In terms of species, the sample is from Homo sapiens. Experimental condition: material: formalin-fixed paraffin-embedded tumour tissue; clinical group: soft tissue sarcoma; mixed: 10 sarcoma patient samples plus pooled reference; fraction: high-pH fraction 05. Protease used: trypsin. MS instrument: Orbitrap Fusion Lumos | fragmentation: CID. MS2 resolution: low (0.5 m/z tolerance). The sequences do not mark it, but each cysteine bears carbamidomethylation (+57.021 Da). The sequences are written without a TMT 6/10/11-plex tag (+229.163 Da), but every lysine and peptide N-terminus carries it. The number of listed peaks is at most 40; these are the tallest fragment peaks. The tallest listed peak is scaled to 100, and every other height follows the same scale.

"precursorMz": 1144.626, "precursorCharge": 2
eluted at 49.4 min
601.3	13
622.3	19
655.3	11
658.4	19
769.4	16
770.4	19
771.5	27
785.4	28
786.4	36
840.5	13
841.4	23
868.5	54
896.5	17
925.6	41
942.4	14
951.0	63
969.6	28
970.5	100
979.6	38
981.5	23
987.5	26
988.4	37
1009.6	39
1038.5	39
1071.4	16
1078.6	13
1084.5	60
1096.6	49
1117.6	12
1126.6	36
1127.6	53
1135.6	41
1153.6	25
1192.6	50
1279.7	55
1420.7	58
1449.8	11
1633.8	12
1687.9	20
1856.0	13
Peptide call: TGPP[+15.9949]GPSGISGPP[+15.9949]GPP[+15.9949]GPAGK, moderate, 65%
Marked peaks: y4 at 601.3; y5 at 658.4; y6 at 771.5; y7 at 868.5; y8 at 925.6; y9 at 1038.5; y11 at 1192.6; y12 at 1279.7; y14 at 1449.8; y15 2+ at 769.4; y16 at 1633.8; y19 2+ at 951.0; y20 2+ at 979.6; b5 at 655.3; b8 at 896.5; b9 at 1009.6; b10 at 1096.6; b11 at 1153.6; b14 at 1420.7; b17 at 1687.9; b19 at 1856.0; y10-H2O at 1117.6; b10-H2O at 1078.6; a9 at 981.5